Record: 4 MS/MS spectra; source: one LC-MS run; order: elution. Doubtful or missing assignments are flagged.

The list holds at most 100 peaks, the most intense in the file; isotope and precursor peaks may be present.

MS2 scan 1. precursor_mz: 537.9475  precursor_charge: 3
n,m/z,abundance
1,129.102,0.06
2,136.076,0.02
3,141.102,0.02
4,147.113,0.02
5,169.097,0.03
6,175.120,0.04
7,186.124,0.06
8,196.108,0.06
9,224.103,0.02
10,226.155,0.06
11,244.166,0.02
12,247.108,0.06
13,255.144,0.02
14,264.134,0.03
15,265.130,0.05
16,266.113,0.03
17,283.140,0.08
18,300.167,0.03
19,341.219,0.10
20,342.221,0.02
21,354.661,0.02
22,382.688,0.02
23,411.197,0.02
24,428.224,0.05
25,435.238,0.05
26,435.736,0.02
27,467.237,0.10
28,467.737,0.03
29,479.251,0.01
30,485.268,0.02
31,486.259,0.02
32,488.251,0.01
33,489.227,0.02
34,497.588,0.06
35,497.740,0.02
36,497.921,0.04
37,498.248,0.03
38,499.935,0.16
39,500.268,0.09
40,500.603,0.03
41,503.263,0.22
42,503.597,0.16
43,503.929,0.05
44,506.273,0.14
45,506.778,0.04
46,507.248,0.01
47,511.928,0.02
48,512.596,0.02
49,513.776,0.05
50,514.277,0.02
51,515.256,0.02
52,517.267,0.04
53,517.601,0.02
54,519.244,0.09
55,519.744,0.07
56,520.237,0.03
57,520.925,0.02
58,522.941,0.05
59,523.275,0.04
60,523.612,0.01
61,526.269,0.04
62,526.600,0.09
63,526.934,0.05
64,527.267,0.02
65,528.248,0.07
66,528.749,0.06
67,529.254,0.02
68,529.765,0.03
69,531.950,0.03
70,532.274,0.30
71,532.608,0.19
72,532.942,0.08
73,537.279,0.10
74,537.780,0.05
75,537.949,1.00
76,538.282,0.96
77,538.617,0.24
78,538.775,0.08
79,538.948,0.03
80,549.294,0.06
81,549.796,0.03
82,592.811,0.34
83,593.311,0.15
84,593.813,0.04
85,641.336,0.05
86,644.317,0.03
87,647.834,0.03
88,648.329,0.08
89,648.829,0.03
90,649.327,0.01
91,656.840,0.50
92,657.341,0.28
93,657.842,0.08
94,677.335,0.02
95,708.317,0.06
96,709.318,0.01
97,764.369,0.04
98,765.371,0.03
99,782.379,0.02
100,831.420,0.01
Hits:
- NK[Carbamidomethyl]QSAGATRPTGPNR	very likely
Observed mass: 1610.821 Da; Residues the ladder does not order: A7-R9, P10-N14
Assignments: precursor 3+ = 537.949, precursor 3+ iso1 = 538.282, y13 2+ = 656.840, y12 2+ = 592.811, precursor-NH3 3+ = 532.274, y13 2+ iso1 = 657.341, precursor 3+ iso2 = 538.617, precursor-NH3 3+ iso1 = 532.608, y14 3+ = 499.935, y12 2+ iso1 = 593.311, y14 3+ iso1 = 500.268, y13 2+ iso2 = 657.842, y13-NH3 2+ = 648.329, b2-NH3 = 283.140, precursor-NH3 3+ iso2 = 532.942, y11 2+ = 549.294, y10 2+ = 513.776, b3 = 428.224, y6 = 641.336, y5-H2O = 526.269, y12 2+ iso2 = 593.813, y1 = 175.120, y13-H2O 2+ = 647.834, y14 3+ iso2 = 500.603, y11 2+ iso1 = 549.796, y13-NH3 2+ iso1 = 648.829, y5-NH3 2+ = 264.134, b2 = 300.167, precursor 3+ iso3 = 538.948, precursor-H2O 3+ = 531.950, y10 2+ iso1 = 514.277, y9 2+ = 485.268, b9 2+ = 486.259, b4 = 515.256, b3-NH3 = 411.197, y13-NH3 2+ iso2 = 649.327

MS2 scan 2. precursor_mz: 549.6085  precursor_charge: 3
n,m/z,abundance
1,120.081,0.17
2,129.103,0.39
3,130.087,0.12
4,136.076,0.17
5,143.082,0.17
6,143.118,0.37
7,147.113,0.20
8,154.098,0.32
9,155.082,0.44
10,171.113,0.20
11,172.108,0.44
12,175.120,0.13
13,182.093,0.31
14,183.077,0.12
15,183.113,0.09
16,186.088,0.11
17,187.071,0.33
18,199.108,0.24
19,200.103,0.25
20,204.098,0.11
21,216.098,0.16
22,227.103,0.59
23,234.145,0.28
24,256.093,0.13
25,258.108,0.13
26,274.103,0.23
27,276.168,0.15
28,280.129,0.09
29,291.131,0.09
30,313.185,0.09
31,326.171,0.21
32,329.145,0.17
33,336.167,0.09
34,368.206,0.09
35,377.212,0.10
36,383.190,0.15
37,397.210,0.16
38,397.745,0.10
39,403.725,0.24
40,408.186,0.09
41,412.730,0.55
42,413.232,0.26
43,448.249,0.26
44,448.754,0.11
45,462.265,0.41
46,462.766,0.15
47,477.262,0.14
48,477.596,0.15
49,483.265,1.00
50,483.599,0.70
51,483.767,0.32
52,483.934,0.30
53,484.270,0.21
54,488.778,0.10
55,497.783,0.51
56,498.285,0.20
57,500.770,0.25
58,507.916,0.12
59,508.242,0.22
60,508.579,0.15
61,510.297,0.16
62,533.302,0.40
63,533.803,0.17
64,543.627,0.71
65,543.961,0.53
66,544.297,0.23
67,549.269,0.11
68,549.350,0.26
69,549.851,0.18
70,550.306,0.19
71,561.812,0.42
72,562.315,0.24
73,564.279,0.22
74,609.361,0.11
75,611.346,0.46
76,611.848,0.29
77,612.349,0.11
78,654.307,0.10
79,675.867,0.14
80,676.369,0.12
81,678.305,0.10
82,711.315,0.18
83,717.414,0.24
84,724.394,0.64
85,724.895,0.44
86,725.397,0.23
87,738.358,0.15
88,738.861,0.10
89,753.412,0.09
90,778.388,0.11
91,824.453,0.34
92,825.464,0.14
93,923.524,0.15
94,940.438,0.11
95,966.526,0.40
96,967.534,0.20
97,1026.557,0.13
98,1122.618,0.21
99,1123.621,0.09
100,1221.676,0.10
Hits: unassigned
Observed mass: 1645.804 Da

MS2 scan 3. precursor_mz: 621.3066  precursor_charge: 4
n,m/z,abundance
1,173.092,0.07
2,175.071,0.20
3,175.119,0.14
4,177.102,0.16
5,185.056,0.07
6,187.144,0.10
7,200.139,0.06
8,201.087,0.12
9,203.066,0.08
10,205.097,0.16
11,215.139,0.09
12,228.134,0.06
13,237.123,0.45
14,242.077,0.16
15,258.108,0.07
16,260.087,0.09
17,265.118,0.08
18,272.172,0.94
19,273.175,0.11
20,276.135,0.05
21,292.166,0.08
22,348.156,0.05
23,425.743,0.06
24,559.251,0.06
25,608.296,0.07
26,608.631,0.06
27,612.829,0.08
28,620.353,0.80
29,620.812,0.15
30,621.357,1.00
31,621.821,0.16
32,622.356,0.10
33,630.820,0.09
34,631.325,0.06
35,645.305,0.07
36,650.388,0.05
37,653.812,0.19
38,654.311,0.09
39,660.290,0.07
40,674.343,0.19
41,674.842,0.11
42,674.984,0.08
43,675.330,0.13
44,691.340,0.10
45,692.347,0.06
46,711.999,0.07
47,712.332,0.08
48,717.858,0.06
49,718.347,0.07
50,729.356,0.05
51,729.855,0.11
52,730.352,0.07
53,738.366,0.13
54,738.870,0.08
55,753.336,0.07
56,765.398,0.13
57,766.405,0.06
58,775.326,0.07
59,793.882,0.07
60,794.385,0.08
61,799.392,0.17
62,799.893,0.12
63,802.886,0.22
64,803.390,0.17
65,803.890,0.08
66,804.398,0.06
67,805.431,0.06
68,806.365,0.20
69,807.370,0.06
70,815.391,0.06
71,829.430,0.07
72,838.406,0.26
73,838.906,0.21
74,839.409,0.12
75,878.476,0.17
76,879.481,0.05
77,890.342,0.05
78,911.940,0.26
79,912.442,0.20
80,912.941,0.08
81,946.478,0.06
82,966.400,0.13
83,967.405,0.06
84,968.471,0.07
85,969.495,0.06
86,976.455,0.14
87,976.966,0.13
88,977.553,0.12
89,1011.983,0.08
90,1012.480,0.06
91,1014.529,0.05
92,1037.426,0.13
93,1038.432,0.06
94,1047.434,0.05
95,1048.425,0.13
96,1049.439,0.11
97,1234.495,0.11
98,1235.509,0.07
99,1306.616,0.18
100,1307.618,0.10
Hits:
- ITDLHQGIVWGTN[Deamidated]TDATDRDPR	likely
Observed mass: 2481.197 Da
Assignments: y2 = 272.172, b8 = 878.476, y1 = 175.119, b7 = 765.398, b9 = 977.553, y2 iso1 = 273.175, b6-NH3 = 691.340, a2 = 187.144, b2 = 215.139, y18-NH3 2+ = 1011.983, y12 2+ = 660.290, y19 3+ = 718.347, y13 2+ = 753.336, b6-NH3 iso1 = 692.347, b7 iso1 = 766.405, y18-NH3 2+ iso1 = 1012.480, b8 iso1 = 879.481

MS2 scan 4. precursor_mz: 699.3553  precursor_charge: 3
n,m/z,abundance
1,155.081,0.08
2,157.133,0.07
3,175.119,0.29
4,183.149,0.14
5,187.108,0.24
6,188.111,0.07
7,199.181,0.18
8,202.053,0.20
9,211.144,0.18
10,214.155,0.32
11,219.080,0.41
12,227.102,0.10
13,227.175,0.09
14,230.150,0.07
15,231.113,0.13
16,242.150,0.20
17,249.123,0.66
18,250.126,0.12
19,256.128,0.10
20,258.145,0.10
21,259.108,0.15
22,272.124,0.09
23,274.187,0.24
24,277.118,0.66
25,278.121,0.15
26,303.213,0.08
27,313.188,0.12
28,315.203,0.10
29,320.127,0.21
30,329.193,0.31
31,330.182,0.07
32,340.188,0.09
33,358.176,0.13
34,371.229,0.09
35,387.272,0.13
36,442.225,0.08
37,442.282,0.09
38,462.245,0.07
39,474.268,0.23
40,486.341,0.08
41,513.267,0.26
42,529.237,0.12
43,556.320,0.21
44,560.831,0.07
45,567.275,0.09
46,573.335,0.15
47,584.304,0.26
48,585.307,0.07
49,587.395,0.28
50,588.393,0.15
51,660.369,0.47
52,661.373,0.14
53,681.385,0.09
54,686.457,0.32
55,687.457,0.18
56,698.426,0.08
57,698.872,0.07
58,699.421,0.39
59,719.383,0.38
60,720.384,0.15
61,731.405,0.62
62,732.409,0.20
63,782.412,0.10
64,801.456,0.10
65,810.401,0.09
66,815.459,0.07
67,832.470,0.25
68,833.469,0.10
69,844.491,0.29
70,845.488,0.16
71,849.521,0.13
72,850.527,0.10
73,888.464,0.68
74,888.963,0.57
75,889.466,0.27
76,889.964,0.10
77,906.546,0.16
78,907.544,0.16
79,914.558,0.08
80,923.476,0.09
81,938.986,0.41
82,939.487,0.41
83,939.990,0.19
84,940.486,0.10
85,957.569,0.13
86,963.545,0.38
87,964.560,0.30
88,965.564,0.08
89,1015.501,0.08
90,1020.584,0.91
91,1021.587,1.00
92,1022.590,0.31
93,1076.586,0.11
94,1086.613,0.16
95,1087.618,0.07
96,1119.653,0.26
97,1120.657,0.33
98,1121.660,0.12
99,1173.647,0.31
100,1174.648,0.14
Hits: unassigned
Observed mass: 2095.044 Da

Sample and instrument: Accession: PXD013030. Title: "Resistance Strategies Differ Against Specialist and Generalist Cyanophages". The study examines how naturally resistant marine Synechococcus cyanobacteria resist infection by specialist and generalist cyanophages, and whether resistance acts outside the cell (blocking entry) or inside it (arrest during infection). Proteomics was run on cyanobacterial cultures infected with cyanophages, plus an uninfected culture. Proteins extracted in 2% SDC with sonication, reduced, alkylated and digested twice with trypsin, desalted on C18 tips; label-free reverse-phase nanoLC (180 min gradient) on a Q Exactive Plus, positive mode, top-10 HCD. Recorded for this sample: organism: Synechococcus; treatment: cyanophage infection. Enzyme used for proteolysis: trypsin. Fragmentation by HCD.